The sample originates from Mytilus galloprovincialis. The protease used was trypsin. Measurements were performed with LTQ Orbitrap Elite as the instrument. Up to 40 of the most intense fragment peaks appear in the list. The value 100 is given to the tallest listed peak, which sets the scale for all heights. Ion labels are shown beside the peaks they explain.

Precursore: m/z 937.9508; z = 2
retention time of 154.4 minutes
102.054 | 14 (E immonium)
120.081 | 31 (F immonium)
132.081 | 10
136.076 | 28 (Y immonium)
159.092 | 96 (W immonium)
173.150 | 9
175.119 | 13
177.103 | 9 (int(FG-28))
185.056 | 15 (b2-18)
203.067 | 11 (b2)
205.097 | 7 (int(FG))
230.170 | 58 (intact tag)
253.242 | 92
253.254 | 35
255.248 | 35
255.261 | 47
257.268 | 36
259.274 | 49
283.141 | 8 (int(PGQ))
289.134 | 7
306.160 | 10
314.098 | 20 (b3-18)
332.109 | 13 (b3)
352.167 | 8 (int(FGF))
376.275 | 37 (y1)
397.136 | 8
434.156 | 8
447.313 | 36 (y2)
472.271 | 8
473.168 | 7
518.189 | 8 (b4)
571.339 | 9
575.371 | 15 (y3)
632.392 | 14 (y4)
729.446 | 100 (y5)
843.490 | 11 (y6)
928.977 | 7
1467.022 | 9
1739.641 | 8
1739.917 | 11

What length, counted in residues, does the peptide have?
Number of residues: 14.

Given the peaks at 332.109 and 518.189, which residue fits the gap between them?
Gap 186.080: tryptophan (W), residue mass 186.079.

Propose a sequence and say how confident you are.
* DSEWFGFYNPGQAK[TMT6plex] (0.99)

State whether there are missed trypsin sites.
Zero missed sites.

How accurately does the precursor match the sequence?
The theoretical value, m/z 937.9492, yields a relative error of +1.7 ppm.

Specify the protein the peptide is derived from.
Palmitoyl-protein thioesterase 1 (MGAL_10B082626, A0A8B6D6E2), residues 232 to 245.

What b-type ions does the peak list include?
b2, b3 and b4.